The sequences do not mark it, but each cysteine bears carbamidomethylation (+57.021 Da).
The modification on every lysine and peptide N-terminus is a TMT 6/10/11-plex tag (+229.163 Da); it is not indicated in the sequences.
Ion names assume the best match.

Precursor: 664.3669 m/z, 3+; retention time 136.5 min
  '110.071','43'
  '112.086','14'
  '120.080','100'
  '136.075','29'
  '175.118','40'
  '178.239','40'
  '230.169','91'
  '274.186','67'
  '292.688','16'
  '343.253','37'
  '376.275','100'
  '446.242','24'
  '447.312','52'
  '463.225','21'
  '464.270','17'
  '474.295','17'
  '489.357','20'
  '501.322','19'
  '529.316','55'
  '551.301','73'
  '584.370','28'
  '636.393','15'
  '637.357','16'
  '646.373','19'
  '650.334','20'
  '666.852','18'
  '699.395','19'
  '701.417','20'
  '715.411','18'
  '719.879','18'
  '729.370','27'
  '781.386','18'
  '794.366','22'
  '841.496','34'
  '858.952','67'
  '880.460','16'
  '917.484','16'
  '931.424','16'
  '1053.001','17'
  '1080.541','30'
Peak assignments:
376.28 → y1+ +K
447.31 → y2+ +A
584.37 → y3+ +H
292.69 → y3++
699.40 → y4+ +D
446.24 → b2+ +TN[Deamidated]
781.39 → b5+ +STF
880.46 → b6+ +V
1080.54 → b8+ +EA
110.07 → immonium H
120.08 → immonium F
230.17 → tag ion
Best hit: TN[Deamidated]STFVEALVDHAK (confidence 98%)
Modifications: deamidation on N2
Error: +0.6 ppm
Intensity explained: 40%
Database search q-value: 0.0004
From protein: Prosaposin (PSAP, A0ABI7YHN0)
Observed mass: 1990.079 Da
Order taken from the database: T1-N2, S3-F5, E7-A8, L9-V10

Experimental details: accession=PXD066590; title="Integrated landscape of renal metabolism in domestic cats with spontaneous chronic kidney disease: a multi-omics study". organism=Felis catus. Experimental condition: material: kidney cortex. Protease for the digest: trypsin. Recorded on Orbitrap Fusion Lumos.